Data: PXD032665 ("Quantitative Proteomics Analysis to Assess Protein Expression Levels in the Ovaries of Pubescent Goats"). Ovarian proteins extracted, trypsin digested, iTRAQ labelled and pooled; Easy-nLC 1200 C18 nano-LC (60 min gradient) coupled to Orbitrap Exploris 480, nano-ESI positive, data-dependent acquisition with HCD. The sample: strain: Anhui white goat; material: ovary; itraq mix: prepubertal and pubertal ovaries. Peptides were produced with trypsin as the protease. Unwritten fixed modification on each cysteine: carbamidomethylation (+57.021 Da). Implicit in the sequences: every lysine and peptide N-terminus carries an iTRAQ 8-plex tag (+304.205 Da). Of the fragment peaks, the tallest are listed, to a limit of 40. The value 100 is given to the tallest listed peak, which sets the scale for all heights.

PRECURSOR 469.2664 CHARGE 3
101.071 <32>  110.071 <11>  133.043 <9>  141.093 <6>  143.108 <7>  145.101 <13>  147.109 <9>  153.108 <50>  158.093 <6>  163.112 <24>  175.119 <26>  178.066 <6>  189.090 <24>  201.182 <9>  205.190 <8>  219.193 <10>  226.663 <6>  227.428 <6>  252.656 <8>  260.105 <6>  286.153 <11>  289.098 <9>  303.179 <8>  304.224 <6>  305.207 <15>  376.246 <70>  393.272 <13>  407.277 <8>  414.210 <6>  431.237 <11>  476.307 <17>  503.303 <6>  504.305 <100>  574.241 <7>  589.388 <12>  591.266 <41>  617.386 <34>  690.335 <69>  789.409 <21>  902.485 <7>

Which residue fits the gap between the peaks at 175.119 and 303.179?
The distance between the peaks is 128.060, which fits the residue mass of glutamine (Q), 128.059.

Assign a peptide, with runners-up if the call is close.
AQLVVCQQR (prob. 0.99)

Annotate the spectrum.
mz,ion
504.31,b2
376.25,b1
690.34,y5
591.27,y4
617.39,b3
101.07,imm Q
175.12,y1
789.41,y6
476.31,a2
589.39,a3
431.24,y3
286.15,y2-NH3
133.04,imm C(cam)
289.10,int CQ
303.18,y2
574.24,y4-NH3
902.49,y7
158.09,y1-NH3
414.21,y3-NH3
260.11,int VC